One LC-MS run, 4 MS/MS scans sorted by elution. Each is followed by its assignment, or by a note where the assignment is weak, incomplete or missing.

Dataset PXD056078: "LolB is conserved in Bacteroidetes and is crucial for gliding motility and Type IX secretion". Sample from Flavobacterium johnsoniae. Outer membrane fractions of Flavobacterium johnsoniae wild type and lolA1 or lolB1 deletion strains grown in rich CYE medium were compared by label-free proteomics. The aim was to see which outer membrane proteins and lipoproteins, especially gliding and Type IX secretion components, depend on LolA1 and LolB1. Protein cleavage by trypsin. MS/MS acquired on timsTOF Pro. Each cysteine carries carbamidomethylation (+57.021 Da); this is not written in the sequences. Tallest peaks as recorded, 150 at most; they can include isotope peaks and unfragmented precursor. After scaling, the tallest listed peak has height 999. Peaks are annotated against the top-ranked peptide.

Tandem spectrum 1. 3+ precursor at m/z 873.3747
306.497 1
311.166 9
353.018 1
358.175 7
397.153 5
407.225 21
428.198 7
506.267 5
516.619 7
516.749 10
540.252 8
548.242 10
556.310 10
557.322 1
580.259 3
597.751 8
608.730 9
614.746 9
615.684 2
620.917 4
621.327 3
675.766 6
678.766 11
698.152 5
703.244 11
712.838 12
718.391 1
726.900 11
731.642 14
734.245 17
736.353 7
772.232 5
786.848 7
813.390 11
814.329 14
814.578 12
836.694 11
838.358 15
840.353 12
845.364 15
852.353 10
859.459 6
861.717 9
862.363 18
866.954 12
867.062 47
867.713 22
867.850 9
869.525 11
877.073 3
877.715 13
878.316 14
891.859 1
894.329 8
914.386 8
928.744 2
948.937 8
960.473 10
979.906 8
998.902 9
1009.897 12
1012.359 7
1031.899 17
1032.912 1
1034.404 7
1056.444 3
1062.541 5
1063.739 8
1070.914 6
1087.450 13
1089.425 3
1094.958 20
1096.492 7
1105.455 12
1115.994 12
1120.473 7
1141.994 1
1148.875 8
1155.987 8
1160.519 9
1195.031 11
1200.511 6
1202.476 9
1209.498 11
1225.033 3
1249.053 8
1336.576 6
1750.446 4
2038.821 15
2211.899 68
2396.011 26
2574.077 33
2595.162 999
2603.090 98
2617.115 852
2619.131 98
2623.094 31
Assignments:
y3 +PYK	407.225
y5 +DV	621.327
y5^2	311.166
y6 +D	736.353
y10	1160.519
y14^2	840.353
y17^2 +PD(al)F	1031.899
b5	556.310
b10^2	614.746
b19	2211.899
y18-NH3^2	1087.450
b14-NH3^2	814.329
precursor-NH3^3	867.713
Candidate: VVNDKPDFECMVEGHTDDVPYK and an aluminium ion in place of three protons (+23.958 Da), position not fixed by the fragments (possible, 40%) / none of these (possible, 60%)

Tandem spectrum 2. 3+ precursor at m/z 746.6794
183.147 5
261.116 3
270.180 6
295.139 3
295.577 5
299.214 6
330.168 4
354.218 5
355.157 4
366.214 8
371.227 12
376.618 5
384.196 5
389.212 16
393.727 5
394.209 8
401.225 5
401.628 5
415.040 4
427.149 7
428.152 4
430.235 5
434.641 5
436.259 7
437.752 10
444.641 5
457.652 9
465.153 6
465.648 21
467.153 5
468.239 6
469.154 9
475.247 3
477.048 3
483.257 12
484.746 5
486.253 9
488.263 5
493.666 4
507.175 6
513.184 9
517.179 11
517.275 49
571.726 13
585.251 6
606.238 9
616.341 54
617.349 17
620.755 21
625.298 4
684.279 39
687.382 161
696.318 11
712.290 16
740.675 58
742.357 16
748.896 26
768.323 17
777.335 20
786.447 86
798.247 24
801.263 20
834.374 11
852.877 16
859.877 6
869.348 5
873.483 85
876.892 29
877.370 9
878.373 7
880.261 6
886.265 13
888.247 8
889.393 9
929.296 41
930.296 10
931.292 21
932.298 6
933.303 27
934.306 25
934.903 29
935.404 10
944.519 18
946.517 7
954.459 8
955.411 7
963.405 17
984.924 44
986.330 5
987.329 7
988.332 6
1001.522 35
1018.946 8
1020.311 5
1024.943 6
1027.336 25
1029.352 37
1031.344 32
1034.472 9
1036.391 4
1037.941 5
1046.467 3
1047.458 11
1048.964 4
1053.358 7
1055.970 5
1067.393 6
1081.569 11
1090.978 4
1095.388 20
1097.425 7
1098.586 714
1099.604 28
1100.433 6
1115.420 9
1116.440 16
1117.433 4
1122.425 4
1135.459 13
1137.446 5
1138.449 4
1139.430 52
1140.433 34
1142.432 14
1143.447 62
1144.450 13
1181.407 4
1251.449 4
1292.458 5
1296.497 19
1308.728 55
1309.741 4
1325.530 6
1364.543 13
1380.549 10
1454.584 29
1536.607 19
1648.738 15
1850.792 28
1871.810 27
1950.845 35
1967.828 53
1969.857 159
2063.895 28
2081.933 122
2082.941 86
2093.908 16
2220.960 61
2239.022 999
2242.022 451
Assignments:
y4	389.212
y5 +Q	517.275
y6 +V	616.341
y7 +A	687.382
y8 +V	786.447
y8^2	393.727
y9 +S	873.483
y10 +A	944.519
y11 +G	1001.522
y12 +P	1098.586
y14 +PL	1308.728
y18^2	876.892
y20^2 +TD	984.924
y21 +I	2081.933
b3 +GVI	270.180
b4 +T	371.227
b5 +D	486.253
y12-NH3	1081.569
y17-NH3	1648.738
y19-NH3	1850.792
y20-H2O	1950.845
y21-H2O	2063.895
b5-H2O	468.239
b11-H2O	1122.425
precursor-H2O^3	740.675
internal ITD	330.168
internal PGASVA	483.257
y6 13C	617.349
y14 13C	1309.741
y21 13C	2082.941
Candidate: GVITDSDGM(ox)PLPGASVAVQGGQK and a calcium ion in place of two protons (+37.947 Da), position not fixed by the fragments (probable, 90%)

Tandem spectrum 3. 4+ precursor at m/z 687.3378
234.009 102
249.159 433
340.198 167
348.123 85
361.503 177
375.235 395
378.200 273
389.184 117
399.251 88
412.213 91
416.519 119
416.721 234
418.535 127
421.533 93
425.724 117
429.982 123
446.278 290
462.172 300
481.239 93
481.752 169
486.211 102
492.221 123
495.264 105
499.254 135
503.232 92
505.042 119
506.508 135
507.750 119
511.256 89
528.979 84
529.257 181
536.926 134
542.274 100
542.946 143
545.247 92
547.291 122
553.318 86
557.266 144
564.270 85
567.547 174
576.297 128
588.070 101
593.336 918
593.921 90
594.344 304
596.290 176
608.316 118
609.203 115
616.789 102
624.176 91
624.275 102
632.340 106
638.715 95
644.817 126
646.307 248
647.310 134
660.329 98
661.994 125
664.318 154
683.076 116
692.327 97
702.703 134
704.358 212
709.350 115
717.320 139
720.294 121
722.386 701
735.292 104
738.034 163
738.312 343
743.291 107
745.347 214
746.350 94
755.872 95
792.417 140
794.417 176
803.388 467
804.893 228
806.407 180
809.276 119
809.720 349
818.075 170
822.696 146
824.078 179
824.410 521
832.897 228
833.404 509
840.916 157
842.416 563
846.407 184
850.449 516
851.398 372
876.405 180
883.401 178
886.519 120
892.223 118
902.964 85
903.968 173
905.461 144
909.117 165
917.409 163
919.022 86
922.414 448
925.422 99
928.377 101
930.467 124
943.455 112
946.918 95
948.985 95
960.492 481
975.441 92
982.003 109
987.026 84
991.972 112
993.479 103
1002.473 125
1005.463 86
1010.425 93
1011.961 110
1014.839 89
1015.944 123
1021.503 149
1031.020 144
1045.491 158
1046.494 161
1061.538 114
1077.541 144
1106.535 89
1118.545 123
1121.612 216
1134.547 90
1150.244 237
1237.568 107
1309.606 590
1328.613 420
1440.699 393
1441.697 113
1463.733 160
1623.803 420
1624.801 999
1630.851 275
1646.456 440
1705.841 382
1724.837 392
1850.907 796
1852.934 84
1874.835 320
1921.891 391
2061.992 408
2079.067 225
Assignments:
y3 +SLR	375.235
y4 +A	446.278
y5 +F	593.336
y6 +E	722.386
y7 +Q	850.449
y7^2	425.724
y11^2	664.318
y12 +I	1440.699
y14 +PS	1624.801
b3 +YIT	378.200
b5 +DM	624.275
b7 +GG	738.312
b8 +I	851.398
b10 +AV	1021.503
y7-NH3	833.404
y7-H2O^2	416.721
y8-H2O	960.492
y8-NH3^2	481.239
y11-H2O	1309.606
y13-NH3^2	755.872
y16-H2O^2	903.968
y21-H2O^2	1118.545
b7-H2O	720.294
a2	249.159
precursor-NH3^4	683.076
internal TDM	348.123
internal PE(al)VQQE	735.292
y5 13C	594.344
y12 13C	1441.697
Candidate: YITDMGGIAVTPSIPEVQQEFASLR with an aluminium ion in place of three protons (+23.958 Da) (unlocalised) (probable, 90%)

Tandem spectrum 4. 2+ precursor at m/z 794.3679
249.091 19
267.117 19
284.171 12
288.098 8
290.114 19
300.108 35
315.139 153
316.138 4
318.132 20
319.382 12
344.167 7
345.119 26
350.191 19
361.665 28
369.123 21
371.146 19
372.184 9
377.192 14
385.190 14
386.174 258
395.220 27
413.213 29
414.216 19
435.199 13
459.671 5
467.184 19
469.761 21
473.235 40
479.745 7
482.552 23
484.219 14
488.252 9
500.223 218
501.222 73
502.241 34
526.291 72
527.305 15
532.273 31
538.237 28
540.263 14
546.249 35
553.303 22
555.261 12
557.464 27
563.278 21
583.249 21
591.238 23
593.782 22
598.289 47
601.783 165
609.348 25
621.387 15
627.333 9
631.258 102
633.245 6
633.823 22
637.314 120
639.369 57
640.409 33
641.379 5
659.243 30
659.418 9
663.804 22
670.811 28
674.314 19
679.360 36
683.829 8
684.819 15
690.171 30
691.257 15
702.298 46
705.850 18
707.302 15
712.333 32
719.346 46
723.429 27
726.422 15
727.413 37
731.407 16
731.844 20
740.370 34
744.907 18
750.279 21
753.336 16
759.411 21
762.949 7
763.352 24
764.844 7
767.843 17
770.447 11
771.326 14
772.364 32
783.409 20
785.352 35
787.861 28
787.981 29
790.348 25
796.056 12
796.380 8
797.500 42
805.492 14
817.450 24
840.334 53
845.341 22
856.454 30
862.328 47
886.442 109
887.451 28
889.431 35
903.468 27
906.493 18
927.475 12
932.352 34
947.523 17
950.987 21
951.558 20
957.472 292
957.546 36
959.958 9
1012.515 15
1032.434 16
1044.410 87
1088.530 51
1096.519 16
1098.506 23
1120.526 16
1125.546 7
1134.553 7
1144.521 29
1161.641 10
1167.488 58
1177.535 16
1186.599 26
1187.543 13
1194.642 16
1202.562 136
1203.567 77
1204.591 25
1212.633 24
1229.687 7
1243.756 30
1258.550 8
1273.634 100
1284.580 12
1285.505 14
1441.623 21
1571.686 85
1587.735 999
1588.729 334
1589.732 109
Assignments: no ion series assigned
Candidate: unknown